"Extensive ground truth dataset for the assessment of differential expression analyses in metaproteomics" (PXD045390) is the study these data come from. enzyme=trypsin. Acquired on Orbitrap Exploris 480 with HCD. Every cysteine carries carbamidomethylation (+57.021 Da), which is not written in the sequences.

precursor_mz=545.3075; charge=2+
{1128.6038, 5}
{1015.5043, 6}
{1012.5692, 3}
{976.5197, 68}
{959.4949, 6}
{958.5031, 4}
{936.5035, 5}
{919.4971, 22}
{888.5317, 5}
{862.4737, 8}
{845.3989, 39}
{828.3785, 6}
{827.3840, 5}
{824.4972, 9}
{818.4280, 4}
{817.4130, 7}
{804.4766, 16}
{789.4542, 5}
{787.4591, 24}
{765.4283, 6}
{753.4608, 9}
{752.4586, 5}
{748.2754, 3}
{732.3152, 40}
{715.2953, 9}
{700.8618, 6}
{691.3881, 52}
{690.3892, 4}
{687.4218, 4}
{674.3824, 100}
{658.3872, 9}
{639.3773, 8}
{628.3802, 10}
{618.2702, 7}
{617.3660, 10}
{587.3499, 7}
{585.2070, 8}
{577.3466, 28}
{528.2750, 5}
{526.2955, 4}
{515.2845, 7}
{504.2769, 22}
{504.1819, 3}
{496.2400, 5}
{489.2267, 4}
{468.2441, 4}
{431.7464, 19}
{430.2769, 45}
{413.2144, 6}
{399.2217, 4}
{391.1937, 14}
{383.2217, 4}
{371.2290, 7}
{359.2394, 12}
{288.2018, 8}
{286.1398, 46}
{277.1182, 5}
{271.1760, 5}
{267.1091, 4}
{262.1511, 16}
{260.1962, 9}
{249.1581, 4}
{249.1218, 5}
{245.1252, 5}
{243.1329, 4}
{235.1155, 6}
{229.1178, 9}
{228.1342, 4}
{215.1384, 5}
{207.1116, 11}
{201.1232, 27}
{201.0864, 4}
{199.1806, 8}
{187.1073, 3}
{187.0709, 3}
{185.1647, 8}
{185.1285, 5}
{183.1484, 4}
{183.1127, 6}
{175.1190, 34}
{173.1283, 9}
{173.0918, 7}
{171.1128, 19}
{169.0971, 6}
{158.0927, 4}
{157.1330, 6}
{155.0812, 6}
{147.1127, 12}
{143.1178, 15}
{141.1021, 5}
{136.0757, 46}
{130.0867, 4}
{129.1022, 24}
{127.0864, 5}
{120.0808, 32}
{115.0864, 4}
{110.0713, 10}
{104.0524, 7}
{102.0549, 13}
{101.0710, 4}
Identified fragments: 175.1190 y1 +R, 288.2018 y2 +L, 359.2394 y3 +A, 430.2769 y4 +A, 577.3466 y5 +F, 691.3881 y6 +N, 804.4766 y7 +L, 919.4971 y8 +D, 976.5197 y9 +G, 171.1128 b2 +IG, 286.1398 b3 +D, 399.2217 b4 +L, 158.0927 y1-NH3, 271.1760 y2-NH3, 958.5031 y9-H2O, 959.4949 y9-NH3, 496.2400 b5-NH3, 143.1178 a2, 371.2290 a4, 120.0808 immonium F
Possible identities: {"IGDLNFAALR": "confident, 99%"}
Mods: none | Molecular formula: C49H80N14O14 | Calculated mass: 1088.5978 Da | Precursor error: +2.4 ppm | Intensity explained: 35% | Backbone bonds with an ion: 9 of 9 | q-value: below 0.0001 | Neutral mass: 1088.600 Da | Order not shown by the fragments: none
Likely interfering peptide: KGDTSENLIGLLESR/3 at m/z 544.62, with 262.1511 y2, 391.1937 y3, 489.2267 b5, 504.2769 y4, 618.2702 b6, 674.3824 y6, 732.3152 b7, 845.3989 b8, 1015.5043 b10